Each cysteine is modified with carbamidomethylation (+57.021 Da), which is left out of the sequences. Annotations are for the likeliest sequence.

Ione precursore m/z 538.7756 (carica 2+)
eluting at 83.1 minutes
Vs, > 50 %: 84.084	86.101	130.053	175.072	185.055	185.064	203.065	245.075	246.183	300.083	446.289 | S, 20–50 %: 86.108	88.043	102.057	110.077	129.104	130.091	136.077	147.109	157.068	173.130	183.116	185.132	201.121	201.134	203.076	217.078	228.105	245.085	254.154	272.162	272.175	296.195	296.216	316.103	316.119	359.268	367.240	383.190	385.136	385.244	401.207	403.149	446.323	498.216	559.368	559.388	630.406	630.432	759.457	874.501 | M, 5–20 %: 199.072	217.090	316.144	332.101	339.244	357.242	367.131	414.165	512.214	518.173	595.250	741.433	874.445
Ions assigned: y1-H2O 129.104 | a2 175.072 | b2-H2O 185.055 | b2 203.065 | y2 246.183 | int AIS 272.162 | b3-H2O 300.083 | y3 359.268 | int AISI 385.244 | int SDEA 403.149 | y4 446.289 | b5 518.173 | y5 559.388 | y6 630.406 | y7 759.457 | y8 874.501
Possible peptides: {"DSDEAISIVK": 0.99}
Chemical formula: C45H77N11O19; Monoisotopic mass: 1075.5397 Da; Error: -2.9 ppm; Bonds covered: 7 of 9; Precursor neutral mass: 1075.537 Da

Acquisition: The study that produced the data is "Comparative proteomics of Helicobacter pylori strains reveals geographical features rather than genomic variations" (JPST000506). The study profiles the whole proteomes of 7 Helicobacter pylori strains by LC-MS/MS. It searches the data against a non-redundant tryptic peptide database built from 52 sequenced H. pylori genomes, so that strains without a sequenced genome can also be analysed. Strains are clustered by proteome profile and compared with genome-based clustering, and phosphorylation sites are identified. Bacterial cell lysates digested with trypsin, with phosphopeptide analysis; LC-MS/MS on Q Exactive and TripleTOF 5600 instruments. Sample details: organism: Helicobacter pylori. The peptides result from digestion with trypsin.